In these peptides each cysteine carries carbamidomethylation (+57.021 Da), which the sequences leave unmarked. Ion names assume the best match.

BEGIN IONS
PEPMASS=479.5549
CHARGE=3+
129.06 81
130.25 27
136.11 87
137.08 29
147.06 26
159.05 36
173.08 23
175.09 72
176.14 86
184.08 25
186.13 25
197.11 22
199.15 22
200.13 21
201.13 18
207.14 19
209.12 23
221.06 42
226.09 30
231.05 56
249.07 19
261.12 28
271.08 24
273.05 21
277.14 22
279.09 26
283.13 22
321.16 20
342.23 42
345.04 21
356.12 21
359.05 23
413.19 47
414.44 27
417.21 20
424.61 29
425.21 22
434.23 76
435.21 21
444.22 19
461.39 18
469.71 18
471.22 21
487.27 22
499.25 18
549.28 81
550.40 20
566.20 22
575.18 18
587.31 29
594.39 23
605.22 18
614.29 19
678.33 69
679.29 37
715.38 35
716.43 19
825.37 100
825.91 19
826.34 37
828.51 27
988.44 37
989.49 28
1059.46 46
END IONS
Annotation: y1 at 175.09; y3 at 434.23; y4 at 549.28; y5 at 678.33; y6 at 825.37; y6(2+) at 413.19; y7 at 988.44; y8 at 1059.46; b2 at 249.07; y3-NH3 at 417.21; b2-H2O at 231.05; a2 at 221.06; Y immonium at 136.11; y3 isotope at 435.21; y4 isotope at 550.40; y5 isotope at 679.29; y7 isotope at 989.49
Rank 1: FTEAYFEDMKR [very strong, 99%]
Mods: none | Calculated monoisotopic mass: 1435.6442 Da | Matched intensity: 41% | Cleavages seen: 8 of 10 | Observed mass: 1435.643 Da

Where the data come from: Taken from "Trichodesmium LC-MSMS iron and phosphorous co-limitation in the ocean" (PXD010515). The sample derives from Trichodesmium erythraeum IMS101. Experimental condition: strain: IMS101. The proteins had been digested by trypsin. The experiment used Orbitrap Fusion as its mass spectrometer. Fragment masses are of low resolution, good to about 0.5 m/z.